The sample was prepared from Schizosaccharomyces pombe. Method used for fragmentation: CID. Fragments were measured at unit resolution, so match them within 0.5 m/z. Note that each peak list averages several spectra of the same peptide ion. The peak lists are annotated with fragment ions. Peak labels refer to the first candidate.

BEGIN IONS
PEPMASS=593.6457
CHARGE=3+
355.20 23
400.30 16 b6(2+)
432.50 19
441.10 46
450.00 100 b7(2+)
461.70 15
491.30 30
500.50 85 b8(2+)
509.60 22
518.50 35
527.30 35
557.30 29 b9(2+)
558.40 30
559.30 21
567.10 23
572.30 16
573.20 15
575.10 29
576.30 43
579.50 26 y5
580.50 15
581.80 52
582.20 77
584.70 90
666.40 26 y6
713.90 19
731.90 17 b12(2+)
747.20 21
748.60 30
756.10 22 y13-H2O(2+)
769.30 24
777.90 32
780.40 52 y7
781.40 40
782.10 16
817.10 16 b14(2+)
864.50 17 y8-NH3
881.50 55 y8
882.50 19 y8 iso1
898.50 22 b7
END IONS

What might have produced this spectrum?
LHHYFTVTNSYVVAK
Estimated confidence: confident, 99%

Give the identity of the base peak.
Identity of m/z 450.00: b7(2+) - the first 7 residues (LHHYFTV), charge 2+.

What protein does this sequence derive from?
Protein transport protein yif1 (hrf1, P87148), residues 85 to 99.

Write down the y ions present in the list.
y5, y6, y7 and y8.

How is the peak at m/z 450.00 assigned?
The peak at m/z 450.00 comes from b7(2+), that is, the first 7 residues (LHHYFTV), charge 2+.